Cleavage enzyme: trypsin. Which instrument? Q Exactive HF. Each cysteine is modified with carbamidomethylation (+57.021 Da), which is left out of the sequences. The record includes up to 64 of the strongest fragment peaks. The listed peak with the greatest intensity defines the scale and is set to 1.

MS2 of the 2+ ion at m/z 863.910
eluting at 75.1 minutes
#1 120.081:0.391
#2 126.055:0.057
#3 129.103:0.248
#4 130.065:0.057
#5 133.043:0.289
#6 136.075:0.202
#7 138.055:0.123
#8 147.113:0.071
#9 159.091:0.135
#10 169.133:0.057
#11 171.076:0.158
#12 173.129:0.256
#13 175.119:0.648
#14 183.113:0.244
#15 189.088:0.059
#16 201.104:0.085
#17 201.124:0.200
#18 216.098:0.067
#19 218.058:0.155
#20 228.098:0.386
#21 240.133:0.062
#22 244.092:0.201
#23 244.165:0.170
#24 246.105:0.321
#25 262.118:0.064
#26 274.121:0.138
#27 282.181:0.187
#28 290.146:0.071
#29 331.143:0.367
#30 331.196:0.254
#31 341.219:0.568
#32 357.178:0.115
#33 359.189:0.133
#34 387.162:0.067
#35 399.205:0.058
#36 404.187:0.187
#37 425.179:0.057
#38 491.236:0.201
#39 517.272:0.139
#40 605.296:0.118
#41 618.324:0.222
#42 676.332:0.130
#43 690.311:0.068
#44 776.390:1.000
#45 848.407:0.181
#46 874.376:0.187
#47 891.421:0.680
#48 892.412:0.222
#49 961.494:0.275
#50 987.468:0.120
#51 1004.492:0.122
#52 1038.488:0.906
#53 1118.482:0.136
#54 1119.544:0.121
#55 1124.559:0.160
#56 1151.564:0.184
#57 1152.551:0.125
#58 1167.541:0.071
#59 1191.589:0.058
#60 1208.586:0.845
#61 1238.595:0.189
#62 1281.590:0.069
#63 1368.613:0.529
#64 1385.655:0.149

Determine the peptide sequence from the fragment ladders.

The precursor appears at m/z 863.910 with charge 2+; its neutral mass is 1725.805 Da.

Reading the y ions from the C-terminus, with water plus a proton (19.018) as the start:
y1 175.119: +156.101 = R
y2 290.146: +115.027 = D
y3 404.187: +114.041 = N
y4 517.272: +113.085 = L/I
y5 618.324: +101.052 = T
y7 776.390: +158.066 = a gap that may be A + S, or G + T (this step gives no order)
y8 891.421: +115.031 = D
y9 1038.488: +147.067 = F
y10 1151.564: +113.076 = L/I
y11 1208.586: +57.022 = G
y12 1368.613: +160.027 = C(+57.02)
Beyond the last y ion, up to the whole peptide (MH+): 358.20 = an open gap

b ions in order from the N-terminus, measured from a proton (1.007):
b2 189.088: +188.081 = a gap that may be G + M, or S + T (this step gives no order)
b3 246.105: +57.017 = G
b4 359.189: +113.084 = L/I

The steps fix [188.081 Da]GLCGLFD[158.066 Da]TLNDR, where a mass stands for residues that they leave open. L stands for leucine or isoleucine, which have the same mass.

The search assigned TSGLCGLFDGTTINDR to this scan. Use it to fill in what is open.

188.081 Da is TS, whose residues add up to 188.080.
158.066 Da is GT, whose residues add up to 158.069.
Whole peptide: calculated 1725.799 Da, measured 1725.805.

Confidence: almost certain, 99%
Fragment ions:
mz,ion
120.081,immonium F
133.043,immonium C(cam)
171.076,b2-H2O
175.119,y1
189.088,b2
218.058,internal-CG
228.098,b3-H2O
246.105,b3
274.121,internal-LC
290.146,y2
331.143,internal-GLC
331.196,a4
359.189,b4
387.162,y3-NH3
404.187,y3
517.272,y4
618.324,y5
776.390,y7
874.376,y8-NH3
891.421,y8
1038.488,y9
1151.564,y10
1208.586,y11
1368.613,y12